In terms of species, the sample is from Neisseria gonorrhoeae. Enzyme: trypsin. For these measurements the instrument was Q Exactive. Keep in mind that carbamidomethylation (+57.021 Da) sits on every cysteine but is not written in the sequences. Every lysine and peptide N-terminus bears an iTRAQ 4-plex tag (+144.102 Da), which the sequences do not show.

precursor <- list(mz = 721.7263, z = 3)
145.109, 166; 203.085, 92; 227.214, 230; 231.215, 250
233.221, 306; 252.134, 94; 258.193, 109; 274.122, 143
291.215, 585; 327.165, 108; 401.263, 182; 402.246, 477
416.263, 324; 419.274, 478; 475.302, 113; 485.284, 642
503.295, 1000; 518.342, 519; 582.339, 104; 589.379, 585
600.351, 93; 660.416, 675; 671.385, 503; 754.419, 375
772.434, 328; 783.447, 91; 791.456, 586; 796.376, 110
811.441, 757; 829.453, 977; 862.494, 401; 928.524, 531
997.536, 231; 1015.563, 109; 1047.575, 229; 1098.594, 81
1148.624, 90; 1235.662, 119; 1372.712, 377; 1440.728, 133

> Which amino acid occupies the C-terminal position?
That is lysine (K).

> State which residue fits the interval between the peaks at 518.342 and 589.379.
Delta = 71.037; match: alanine (A) (residue mass 71.037).

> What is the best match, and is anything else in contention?
LSASPATGVSTGQAMAAVQK
Reliability: 99%

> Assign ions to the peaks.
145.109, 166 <tag ion>; 203.085, 92 <int AM>; 227.214, 230 <?>; 231.215, 250 <?>
233.221, 306 <?>; 252.134, 94 <?>; 258.193, 109 <b1>; 274.122, 143 <int AMA>
291.215, 585 <y1>; 327.165, 108 <int ASPA>; 401.263, 182 <y2-H2O>; 402.246, 477 <y2-NH3>
416.263, 324 <b3>; 419.274, 478 <y2>; 475.302, 113 <a4>; 485.284, 642 <b4-H2O>
503.295, 1000 <b4>; 518.342, 519 <y3>; 582.339, 104 <b5-H2O>; 589.379, 585 <y4>
600.351, 93 <b5>; 660.416, 675 <y5>; 671.385, 503 <b6>; 754.419, 375 <b7-H2O>
772.434, 328 <b7>; 783.447, 91 <?>; 791.456, 586 <y6>; 796.376, 110 <?>
811.441, 757 <b8-H2O>; 829.453, 977 <b8>; 862.494, 401 <y7>; 928.524, 531 <b9>
997.536, 231 <b10-H2O>; 1015.563, 109 <b10>; 1047.575, 229 <y9>; 1098.594, 81 <b11-H2O>
1148.624, 90 <y10>; 1235.662, 119 <y11>; 1372.712, 377 <b14>; 1440.728, 133 <?>

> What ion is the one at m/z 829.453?
The signal at m/z 829.453 corresponds to b8, namely the first 8 residues (LSASPATG), charge 1+.

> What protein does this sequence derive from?
Efflux pump membrane transporter (mtrD, A0AAQ1IJM7), residues 824 to 843; the same sequence is also encoded elsewhere (other genes: 2).